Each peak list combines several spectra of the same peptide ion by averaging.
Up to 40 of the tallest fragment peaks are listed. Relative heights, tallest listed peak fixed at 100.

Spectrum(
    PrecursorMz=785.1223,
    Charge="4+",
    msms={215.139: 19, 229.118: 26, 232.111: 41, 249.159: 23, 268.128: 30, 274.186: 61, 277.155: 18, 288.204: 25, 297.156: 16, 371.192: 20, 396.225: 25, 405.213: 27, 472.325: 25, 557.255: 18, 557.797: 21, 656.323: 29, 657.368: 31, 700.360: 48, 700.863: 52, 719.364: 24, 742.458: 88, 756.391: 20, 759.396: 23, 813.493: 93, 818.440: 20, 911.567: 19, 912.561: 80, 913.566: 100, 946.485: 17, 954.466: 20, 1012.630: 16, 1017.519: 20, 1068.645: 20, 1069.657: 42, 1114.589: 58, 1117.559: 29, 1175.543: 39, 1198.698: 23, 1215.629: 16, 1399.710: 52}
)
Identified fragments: 249.159 (a2) | 277.155 (b2) | 288.204 (y2) | 297.156 (internal PAQ) | 396.225 (internal PAQV) | 405.213 (b3) | 557.797 (y9^2+) | 700.360 (y12^2+) | 700.863 (y12^2+ isotope) | 719.364 (y5) | 818.440 (y6) | 946.485 (y7) | 1017.519 (y8) | 1114.589 (y9) | 1215.629 (y10) | 1399.710 (y12)
Putative peptide: YLQLC[Carbamidomethyl]AEQN[Deamidated]MQVC[Carbamidomethyl]VPSTPAQVYHMLR
Certainty: 0.75
Could also be: YLQLC[Carbamidomethyl]AEQ[Deamidated]NMQVC[Carbamidomethyl]VPSTPAQVYHMLR (confidence 0.05); YLQLC[Carbamidomethyl]AEQNMQ[Deamidated]VC[Carbamidomethyl]VPSTPAQVYHMLR (confidence 0.05)
The fragments leave the site open.
Species: Escherichia coli

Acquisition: Sample origin: Escherichia coli. Fragmentation was done with HCD.